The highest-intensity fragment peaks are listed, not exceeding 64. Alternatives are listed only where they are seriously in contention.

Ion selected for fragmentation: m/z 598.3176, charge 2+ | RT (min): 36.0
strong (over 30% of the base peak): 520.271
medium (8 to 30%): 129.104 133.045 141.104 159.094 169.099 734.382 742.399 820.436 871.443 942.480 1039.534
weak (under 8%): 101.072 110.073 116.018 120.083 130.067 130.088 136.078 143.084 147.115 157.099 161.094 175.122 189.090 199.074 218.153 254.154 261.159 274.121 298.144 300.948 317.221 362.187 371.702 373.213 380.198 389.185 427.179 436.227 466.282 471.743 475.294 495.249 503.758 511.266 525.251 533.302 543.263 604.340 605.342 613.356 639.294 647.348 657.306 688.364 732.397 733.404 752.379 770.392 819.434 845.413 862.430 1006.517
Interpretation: GVPAEEFYKR (99%)
Theoretical neutral mass: 1194.6033 Da
Share of listed intensity explained: 59%
Residues whose order the peaks leave open: G1-V2, Y8-K9
Assignments: {"y8^2": 520.27, "a2": 129.10, "y8": 1039.53, "y6": 871.44, "y7": 942.48, "internal-PA": 169.10, "y5": 742.40, "internal-PA-CO": 141.10, "y4": 613.36, "y1": 175.12, "imm Y": 136.08, "internal-PAE": 298.14, "y7^2": 471.74, "b2": 157.10, "y5^2": 371.70, "imm F": 120.08, "y8-H2O^2": 511.27, "y3": 466.28, "y6^2": 436.23, "b3": 254.15}
Looks chimeric with: ELHYNLC(cam)QSNSEVAK [z=3] - y1 147.12, y2 218.15, y3 317.22, b3 380.20, y5 533.30, b4 543.26, y6 647.35, b5 657.31, y7 734.38, b6 770.39

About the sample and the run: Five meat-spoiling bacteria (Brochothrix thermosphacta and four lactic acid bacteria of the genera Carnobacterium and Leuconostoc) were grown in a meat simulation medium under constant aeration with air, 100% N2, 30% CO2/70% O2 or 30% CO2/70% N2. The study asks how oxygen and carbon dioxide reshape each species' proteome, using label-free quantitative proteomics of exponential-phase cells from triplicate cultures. Sample details: material: bacterial cells; medium: meat simulation medium; time: exponential growth phase. The protease used was trypsin. These are HCD spectra acquired on Q Exactive HF-X.